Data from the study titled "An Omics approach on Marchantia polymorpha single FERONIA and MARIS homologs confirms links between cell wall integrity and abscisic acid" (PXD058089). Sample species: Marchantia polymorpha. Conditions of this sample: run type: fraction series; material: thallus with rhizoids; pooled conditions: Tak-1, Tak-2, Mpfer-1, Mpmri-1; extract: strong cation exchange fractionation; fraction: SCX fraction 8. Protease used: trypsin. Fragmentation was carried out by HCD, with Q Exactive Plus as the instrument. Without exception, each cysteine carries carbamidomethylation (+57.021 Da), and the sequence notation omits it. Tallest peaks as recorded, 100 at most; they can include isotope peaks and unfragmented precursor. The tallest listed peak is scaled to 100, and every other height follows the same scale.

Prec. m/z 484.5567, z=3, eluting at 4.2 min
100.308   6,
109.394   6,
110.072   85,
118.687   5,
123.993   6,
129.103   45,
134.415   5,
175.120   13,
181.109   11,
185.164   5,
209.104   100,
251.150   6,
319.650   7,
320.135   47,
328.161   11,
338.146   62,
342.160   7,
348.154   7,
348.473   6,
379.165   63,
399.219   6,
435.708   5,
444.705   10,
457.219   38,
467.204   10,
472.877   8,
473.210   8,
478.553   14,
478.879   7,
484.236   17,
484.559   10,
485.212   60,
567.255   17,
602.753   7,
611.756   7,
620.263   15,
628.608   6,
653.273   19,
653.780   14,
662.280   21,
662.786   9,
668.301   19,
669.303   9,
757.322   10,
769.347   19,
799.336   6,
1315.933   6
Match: KTDNSHTTSSMSR
Certainty: 0.99
Chemical formula: C55H94N20O24S
Theoretical neutral mass: 1450.6471 Da
Precursor mass error: +0.8 ppm
Share of listed intensity explained: 31%
Bond coverage: 6 of 12
Source protein: Microtubule-associated protein RP/EB family member 1C (Mp_3g01400, A0AAF6AWA9)
Order not fixed by the main ion series: D3-H6, S9-S12
Annotated peaks:
110.072	imm H
662.280	y12²⁺
769.347	y7
668.301	y6
653.273	y12-H2O²⁺
567.255	y5
478.553	p-H2O³⁺
653.780	y12-H2O²⁺ M+1
175.120	y1
444.705	y8-H2O²⁺
669.303	y6 M+1
662.786	y12²⁺ M+1
478.879	p-NH3³⁺
342.160	b6²⁺
611.756	y11²⁺
602.753	y11-H2O²⁺